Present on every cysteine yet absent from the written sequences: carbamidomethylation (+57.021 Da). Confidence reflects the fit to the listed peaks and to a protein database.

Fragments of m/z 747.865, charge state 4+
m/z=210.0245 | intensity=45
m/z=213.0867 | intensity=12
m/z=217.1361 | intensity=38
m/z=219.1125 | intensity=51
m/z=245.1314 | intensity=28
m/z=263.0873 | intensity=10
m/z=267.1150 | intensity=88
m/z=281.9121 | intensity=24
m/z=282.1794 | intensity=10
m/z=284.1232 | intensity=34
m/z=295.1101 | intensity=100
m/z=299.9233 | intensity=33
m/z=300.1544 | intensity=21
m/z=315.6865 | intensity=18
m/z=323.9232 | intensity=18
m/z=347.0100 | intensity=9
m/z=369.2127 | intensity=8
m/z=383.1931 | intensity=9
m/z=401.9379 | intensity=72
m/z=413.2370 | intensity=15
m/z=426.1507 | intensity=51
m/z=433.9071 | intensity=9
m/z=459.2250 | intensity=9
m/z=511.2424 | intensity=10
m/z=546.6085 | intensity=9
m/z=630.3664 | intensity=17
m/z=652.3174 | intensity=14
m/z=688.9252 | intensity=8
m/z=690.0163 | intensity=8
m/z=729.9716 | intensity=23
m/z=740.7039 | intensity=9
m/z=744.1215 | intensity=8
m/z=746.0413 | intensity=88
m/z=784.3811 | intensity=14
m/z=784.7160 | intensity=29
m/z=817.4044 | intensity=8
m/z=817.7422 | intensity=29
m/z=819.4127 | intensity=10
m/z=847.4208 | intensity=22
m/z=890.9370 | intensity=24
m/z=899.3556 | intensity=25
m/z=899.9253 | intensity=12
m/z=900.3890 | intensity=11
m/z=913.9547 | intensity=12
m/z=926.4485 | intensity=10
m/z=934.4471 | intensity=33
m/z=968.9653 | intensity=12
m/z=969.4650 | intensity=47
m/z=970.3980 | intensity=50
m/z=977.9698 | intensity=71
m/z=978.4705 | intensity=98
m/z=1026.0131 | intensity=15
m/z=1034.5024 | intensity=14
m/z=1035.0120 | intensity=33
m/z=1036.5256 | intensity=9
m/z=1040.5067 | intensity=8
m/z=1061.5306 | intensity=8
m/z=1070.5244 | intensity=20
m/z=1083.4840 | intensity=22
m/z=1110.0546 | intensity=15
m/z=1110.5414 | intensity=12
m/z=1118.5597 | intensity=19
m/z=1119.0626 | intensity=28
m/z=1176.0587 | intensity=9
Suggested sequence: YMMIVDPAISSSGPAGSYRPYDEGLRR
Chance of being right: 90%
Mods: none
Chemical formula: C130H202N36O41S2
Theoretical neutral mass: 2987.4270 Da
Intensity explained: 61%
Cleavages seen: 11 of 26
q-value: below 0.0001
Protein match: Lysosomal alpha-glucosidase (GAA, P10253)
Interpreted peaks:
630.37 y5
315.69 y5^2+
847.42 y15^2+
890.94 y16^2+
934.45 y17^2+
977.97 y18^2+
652.32 y18^3+
690.02 y19^3+
1118.56 y21^2+
746.04 y21^3+
1176.06 y22^2+
784.38 y22^3+
817.40 y23^3+
295.11 b2
426.15 b3
1034.50 b9
968.97 y18-H2O^2+
969.47 y18-NH3^2+
267.12 a2
213.09 int DP
217.14 int MI-CO
245.13 int MI
263.09 int MM
282.18 int PAI
284.12 int DPA
300.15 int EGL
369.21 int PAIS
383.19 int VDPA
459.23 int MIVD
784.72 y22^3+ isotope
978.47 y18^2+ isotope
1119.06 y21^2+ isotope

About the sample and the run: The study covers Homo sapiens and Mus musculus. Proteins were digested with trypsin. Instrument = Q Exactive.